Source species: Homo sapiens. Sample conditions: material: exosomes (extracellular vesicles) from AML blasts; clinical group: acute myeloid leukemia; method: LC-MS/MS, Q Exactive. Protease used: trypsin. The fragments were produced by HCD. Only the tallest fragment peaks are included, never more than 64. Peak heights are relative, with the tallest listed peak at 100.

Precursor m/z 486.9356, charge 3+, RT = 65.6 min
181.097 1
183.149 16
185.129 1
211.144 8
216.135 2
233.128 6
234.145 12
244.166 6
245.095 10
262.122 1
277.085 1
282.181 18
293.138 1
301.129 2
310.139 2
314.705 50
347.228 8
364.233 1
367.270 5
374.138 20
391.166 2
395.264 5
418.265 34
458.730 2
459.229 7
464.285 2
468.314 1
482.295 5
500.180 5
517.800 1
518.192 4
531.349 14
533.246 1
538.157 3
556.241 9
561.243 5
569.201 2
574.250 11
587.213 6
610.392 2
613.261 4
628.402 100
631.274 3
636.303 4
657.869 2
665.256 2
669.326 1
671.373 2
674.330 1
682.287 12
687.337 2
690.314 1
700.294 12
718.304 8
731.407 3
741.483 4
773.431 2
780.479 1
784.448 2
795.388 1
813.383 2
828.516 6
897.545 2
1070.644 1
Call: GSPM(ox)EISLPIALSK [99%]
Mods: oxidation on M4 | Calculated mass: 1457.7800 Da | Precursor mass error: +3.4 ppm | Intensity explained: 79% | Protein: Leukotriene A-4 hydrolase (LTA4H, P09960) | Taxon: Homo sapiens | Observed mass: 1457.785 Da | Residues whose order the peaks leave open: G1-S2, P3-M4, S13-K14
Ion assignments: 183.15 [int LP-28], 185.13 [int IA], 211.14 [int LP], 216.14 [y_2-18], 234.15 [y_2], 245.10 [int PM(ox)], 277.09 [int M(ox)E], 282.18 [int PIA], 314.71 [y_6^2], 347.23 [y_3], 374.14 [int PM(ox)E], 395.26 [int LPIA], 418.27 [y_4], 482.30 [int PIALS], 500.18 [b_5-18], 518.19 [b_5], 531.35 [y_5], 574.25 [int PM(ox)EIS], 610.39 [y_6-18], 613.26 [b_6-18], 628.40 [y_6], 631.27 [b_6], 657.87 [y_12^2], 687.34 [int PM(ox)EISL], 690.31 [a_7], 700.29 [b_7-18], 718.30 [b_7], 741.48 [y_7], 813.38 [b_8-18], 828.52 [y_8], 1070.64 [y_10]